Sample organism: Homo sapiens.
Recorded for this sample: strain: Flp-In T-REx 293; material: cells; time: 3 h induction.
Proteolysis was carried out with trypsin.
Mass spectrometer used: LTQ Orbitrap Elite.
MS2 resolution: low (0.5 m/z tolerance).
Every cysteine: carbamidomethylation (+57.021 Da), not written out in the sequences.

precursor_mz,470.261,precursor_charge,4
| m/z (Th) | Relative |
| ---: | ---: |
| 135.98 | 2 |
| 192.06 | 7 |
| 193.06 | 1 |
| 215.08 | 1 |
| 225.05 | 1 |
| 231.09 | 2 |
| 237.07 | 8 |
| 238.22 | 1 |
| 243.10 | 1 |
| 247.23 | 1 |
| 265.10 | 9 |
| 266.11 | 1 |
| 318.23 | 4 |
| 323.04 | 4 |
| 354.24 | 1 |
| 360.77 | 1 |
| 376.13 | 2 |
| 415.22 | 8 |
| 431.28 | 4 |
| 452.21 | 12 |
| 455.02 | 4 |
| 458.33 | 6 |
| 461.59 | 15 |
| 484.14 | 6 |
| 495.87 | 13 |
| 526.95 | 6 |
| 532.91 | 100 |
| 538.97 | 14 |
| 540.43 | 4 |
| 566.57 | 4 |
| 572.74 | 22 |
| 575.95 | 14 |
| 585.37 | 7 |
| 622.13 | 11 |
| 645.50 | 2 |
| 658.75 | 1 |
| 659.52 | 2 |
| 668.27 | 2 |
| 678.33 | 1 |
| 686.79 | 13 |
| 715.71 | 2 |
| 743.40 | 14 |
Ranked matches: {"YTELEYIHALTLLHR[Label:13C(6)]": "confident, 99%"}
Modified residues: a heavy SILAC label on R15
Elemental formula: C81[13C]6H134N22O24
Bonds covered: 10 of 14
Species: Homo sapiens
Order not shown by the fragments: H8-L10, T11-L12, H14-R15
Fragment ions: y2 (318.23) | y3 (431.28) | y5 (645.50) | y8++ (484.14) | y9++ (540.43) | y10++ (622.13) | y11++ (686.79) | y12++ (743.40) | y12+++ (495.87) | y13+++ (538.97) | y14+++ (572.74) | b2 (265.10) | y13-H2O+++ (532.91) | b3-H2O (376.13) | a2 (237.07) | y7++ or y10+++ (415.22)